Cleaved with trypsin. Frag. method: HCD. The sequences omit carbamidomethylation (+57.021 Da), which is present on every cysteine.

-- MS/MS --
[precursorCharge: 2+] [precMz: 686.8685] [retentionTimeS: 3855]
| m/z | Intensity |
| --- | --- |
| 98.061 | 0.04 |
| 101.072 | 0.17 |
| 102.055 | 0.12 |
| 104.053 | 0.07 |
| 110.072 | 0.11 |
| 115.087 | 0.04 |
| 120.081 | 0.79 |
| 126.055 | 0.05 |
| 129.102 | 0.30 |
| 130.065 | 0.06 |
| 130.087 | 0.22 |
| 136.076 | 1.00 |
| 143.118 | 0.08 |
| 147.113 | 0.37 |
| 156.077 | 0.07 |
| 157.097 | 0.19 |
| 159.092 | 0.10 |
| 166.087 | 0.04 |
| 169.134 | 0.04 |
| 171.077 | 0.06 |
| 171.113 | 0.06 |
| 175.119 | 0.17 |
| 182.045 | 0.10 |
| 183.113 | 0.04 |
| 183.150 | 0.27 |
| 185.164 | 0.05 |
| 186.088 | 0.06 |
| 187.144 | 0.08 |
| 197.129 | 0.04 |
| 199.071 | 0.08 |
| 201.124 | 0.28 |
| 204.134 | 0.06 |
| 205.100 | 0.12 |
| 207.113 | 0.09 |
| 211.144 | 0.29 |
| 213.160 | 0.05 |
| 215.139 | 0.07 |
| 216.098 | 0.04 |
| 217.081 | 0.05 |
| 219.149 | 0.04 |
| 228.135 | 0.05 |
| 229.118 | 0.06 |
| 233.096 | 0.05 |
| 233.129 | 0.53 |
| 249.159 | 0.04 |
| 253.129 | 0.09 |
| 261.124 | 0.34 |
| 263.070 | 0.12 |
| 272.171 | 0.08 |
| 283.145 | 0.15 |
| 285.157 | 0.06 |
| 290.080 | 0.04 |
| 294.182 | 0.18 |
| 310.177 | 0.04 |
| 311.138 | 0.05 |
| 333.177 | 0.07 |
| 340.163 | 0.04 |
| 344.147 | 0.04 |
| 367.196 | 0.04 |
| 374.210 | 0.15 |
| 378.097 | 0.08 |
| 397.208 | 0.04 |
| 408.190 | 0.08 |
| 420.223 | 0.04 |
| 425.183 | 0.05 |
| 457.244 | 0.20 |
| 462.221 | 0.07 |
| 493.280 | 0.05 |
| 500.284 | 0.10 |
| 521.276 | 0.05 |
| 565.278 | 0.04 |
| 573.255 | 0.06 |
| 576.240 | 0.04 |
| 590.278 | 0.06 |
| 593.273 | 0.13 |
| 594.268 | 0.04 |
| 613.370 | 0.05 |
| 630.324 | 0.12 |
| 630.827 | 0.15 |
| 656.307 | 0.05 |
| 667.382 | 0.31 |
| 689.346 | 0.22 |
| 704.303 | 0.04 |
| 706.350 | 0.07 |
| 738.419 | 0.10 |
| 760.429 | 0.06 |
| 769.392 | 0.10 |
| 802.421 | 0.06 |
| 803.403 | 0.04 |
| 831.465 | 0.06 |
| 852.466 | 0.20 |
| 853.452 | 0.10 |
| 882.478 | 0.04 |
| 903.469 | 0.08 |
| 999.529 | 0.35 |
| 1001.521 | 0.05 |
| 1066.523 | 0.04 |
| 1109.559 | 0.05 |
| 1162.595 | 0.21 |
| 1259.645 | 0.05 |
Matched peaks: 147.113 -> y1, 294.182 -> y2, 457.244 -> y3, 667.382 -> y5, 738.419 -> y6, 852.466 -> y7, 999.529 -> y8, 1162.595 -> y9, 1259.645 -> y10, 630.324 -> y10 2+, 211.144 -> b2, 374.210 -> b3, 521.276 -> b4, 706.350 -> b6, 803.403 -> b7, 129.102 -> y1-H2O, 130.087 -> y1-NH3, 183.150 -> a2, 493.280 -> a4, 186.088 -> internal-NA, 233.129 -> internal-PY-CO, 261.124 -> internal-PY, 283.145 -> internal-YF-CO, 311.138 -> internal-YF, 408.190 -> internal-PYF, 425.183 -> internal-YFN, 593.273 -> internal-PYFNA, 120.081 -> F immonium, 136.076 -> Y immonium, 630.827 -> y10 2+ 13C
Suggested sequence: IPYFNAPIYFK [confident]
Modifications: none; Formula: C71H97N13O15; Mass error: -0.2 ppm; Backbone bonds with an ion: 10 of 10
Probably mixed in: TMEGDCEVAYTIVQEGEK [z=3] - 233.096 -> b2, 333.177 -> y3, 462.221 -> y4, 590.278 -> y5, 689.346 -> y6